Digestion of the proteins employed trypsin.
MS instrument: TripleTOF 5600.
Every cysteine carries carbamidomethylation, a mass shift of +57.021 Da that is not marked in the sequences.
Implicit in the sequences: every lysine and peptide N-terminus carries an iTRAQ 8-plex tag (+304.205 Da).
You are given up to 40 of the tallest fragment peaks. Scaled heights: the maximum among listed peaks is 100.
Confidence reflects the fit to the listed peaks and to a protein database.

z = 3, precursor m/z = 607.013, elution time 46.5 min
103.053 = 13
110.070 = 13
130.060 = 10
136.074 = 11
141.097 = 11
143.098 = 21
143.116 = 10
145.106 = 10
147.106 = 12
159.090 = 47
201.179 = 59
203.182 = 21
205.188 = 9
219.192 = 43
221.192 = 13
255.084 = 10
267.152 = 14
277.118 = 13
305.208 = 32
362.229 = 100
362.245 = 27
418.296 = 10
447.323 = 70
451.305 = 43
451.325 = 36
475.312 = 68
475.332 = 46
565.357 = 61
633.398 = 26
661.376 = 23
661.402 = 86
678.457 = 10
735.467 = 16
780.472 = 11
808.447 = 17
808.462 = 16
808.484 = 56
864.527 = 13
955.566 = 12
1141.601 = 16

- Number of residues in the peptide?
  10 residues long.

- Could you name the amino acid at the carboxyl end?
  K (lysine).

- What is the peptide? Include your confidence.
  1) GIWFFEGLNK [confident]

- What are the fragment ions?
  imm(W) 159.090, internal FE 277.118, b1 362.229, a2 447.323, y1 451.325, b2 475.312, y2 565.357, a3 633.398, b3 661.402, y3 678.457, y4 735.467, a4 780.472, b4 808.462, b7 1141.601

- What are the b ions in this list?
  b1, b2, b3, b4 and b7.